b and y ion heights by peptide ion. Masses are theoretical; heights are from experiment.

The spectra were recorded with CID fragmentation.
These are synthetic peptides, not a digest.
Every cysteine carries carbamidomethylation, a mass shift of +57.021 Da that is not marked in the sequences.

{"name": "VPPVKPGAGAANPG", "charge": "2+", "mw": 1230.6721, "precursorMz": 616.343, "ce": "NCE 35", "mz_values": [197.128, 393.250, 518.283, 521.345, 530.301, 566.809, 578.827, 711.342, 839.437, 945.552, 1035.558, 1059.595], "intensity_values": [30, 10, 999, 40, 40, 10, 50, 60, 20, 10, 160, 50], "assignment": ["b2", "b4", "y12++", "b5", "b12++", "y13++", "b13++", "y9", "y10", "b11", "y12", "b12"]}

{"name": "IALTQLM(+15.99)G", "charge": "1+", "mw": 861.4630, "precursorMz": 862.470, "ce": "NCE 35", "mz_values": [298.213, 336.159, 399.260, 464.217, 527.319, 565.265, 640.403, 678.349, 749.386, 787.438], "intensity_values": [70, 140, 40, 150, 539, 490, 929, 579, 130, 999], "assignment": ["b3", "y3", "b4", "y4", "b5", "y5", "b6", "y6", "y7", "b7"]}

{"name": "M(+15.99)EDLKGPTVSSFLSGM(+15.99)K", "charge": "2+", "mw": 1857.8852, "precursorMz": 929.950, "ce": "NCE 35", "mz_values": [392.112, 505.196, 633.291, 677.855, 690.313, 734.397, 791.911, 856.897, 872.418, 987.482, 1169.587, 1226.609, 1354.703, 1421.698, 1467.788], "intensity_values": [235, 235, 59, 118, 118, 588, 176, 118, 294, 118, 235, 999, 118, 59, 59], "assignment": ["b3", "b4", "b5", "y13++", "b6", "y14++", "y15++", "b16++", "y8", "b9", "y11", "y12", "y13", "b13", "y14"]}

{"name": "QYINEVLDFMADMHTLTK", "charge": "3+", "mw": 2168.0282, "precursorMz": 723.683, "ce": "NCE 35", "mz_values": [248.160, 292.129, 361.245, 365.699, 405.213, 423.213, 458.731, 462.292, 524.252, 597.786, 599.351, 655.299, 711.841, 730.392, 761.376, 825.897, 845.419, 854.379, 882.918, 916.456, 939.460, 975.478, 1011.969, 1020.992, 1047.496, 1194.565, 1309.592, 1422.676], "intensity_values": [20, 20, 20, 20, 20, 30, 20, 60, 80, 120, 90, 150, 999, 70, 450, 250, 180, 20, 719, 160, 330, 20, 30, 20, 60, 20, 20, 30], "assignment": ["y2", "b2", "y3", "y6++", "b3", "y7++", "y8++", "y4", "y9++", "y10++", "y5", "y11++", "y12++", "y6", "y13++", "y14++", "y7", "b14++", "y15++", "y8", "y16++", "b8", "b17++", "y17++", "y9", "y10", "y11", "y12"]}

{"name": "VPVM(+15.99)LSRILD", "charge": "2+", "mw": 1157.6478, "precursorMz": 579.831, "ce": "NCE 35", "mz_values": [197.128, 247.129, 296.197, 358.719, 360.213, 400.228, 432.236, 443.232, 456.770, 481.771, 513.312, 516.314, 530.297, 556.316, 603.346, 643.348, 716.430, 799.449, 863.466, 912.534, 962.534, 1025.618, 1059.587], "intensity_values": [60, 70, 40, 30, 20, 170, 20, 220, 539, 130, 999, 110, 699, 180, 170, 40, 260, 150, 230, 260, 150, 20, 40], "assignment": ["b2", "y2", "b3", "y6++", "y3", "b7++", "y7++", "b4", "b8++", "y8++", "b9++", "y4", "y9++", "b5", "y5", "b6", "y6", "b7", "y7", "b8", "y8", "b9", "y9"]}

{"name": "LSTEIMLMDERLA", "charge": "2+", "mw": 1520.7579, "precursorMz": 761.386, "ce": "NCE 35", "mz_values": [359.240, 431.214, 488.283, 489.741, 544.298, 603.310, 610.804, 660.320, 661.328, 675.338, 716.862, 734.350, 788.422, 847.434, 919.463, 978.475, 1034.490, 1091.559, 1220.601, 1319.633, 1321.649], "intensity_values": [20, 20, 50, 10, 30, 111, 30, 373, 10, 40, 111, 999, 40, 101, 30, 121, 20, 30, 20, 61, 10], "assignment": ["y3", "b4", "y4", "y8++", "b5", "y5", "y10++", "b11++", "y11++", "b6", "b12++", "y6", "b7", "y7", "b8", "y8", "b9", "y9", "y10", "b11", "y11"]}